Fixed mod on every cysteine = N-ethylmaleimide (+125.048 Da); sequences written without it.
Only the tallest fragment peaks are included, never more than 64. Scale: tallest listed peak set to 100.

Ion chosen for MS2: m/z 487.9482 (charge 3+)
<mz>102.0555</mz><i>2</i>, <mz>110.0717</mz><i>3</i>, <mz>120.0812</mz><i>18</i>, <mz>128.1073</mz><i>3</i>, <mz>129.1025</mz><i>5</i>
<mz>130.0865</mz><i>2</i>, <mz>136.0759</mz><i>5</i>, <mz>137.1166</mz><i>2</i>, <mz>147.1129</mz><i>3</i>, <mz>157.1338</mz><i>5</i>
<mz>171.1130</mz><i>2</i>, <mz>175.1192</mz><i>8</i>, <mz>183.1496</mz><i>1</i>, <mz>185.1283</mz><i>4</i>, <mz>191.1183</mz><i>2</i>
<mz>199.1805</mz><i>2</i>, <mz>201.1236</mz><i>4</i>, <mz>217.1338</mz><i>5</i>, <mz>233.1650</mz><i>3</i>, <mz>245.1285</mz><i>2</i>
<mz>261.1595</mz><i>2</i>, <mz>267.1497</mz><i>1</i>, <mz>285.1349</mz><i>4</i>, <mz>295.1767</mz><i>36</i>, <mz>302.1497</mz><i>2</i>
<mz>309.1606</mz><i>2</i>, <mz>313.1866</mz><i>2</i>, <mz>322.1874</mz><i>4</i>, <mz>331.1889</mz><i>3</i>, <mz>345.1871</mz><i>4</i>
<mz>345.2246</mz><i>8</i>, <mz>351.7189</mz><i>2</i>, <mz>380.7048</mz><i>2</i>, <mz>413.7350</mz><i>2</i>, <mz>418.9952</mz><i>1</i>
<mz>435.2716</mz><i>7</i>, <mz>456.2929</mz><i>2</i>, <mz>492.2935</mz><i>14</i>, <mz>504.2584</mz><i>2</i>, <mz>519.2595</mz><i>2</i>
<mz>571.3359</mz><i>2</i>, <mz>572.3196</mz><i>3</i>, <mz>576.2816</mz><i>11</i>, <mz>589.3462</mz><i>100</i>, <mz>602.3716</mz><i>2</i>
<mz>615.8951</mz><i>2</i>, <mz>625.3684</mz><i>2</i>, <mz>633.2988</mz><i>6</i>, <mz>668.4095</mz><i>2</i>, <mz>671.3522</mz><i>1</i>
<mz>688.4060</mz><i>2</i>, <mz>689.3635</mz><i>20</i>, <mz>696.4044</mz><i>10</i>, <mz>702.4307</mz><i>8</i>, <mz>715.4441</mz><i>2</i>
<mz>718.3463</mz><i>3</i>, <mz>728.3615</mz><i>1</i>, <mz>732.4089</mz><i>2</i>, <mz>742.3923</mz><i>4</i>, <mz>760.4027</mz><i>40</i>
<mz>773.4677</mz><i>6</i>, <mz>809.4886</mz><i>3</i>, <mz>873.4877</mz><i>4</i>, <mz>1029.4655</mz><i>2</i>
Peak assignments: [(175.1192, "y1 +R"), (345.2246, "y3 +GL"), (492.2935, "y4 +F"), (589.3462, "y5 +P"), (295.1767, "y5++"), (702.4307, "y6 +L"), (351.7189, "y6++"), (773.4677, "y7 +A"), (519.2595, "b5"), (576.2816, "b6 +G"), (689.3635, "b7 +L"), (345.1871, "b7++"), (760.4027, "b8 +A"), (380.7048, "b8++"), (873.4877, "b9 +L"), (572.3196, "y5-NH3"), (313.1866, "b3-CH4SO"), (625.3684, "b7-CH4SO"), (671.3522, "b7-H2O"), (696.4044, "b8-CH4SO"), (742.3923, "b8-H2O"), (809.4886, "b9-CH4SO"), (732.4089, "a8"), (157.1338, "LA-CO internal"), (171.1130, "GL internal"), (185.1283, "LA internal"), (217.1338, "PF-CO internal"), (245.1285, "PF internal"), (302.1497, "PFG internal"), (120.0812, "imm F")]
Best candidate: KM(ox)TAAGLALPFGLR
Estimated confidence: near certain
Next best: none in contention
Modified residues: oxidation on M2
Elemental formula: C66H112N18O17S
Precursor mass error: +3.7 ppm
Bonds covered: 8 of 13
Source protein: Protein misato (mst, O01939)
Protein's organism: Drosophila melanogaster
Measured neutral mass: 1460.823 Da
Order not shown by the fragments: K1-A5, G12-L13

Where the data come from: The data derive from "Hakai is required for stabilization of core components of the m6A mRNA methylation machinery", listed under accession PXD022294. The biological material was derived from Drosophila melanogaster. The sample: strain: S2R+; material: cells; silac mix: Hakai knockdown (heavy) vs lacZ control knockdown (light), forward. Digestion: trypsin. The spectra come from Q Exactive Plus, and fragmentation was by HCD.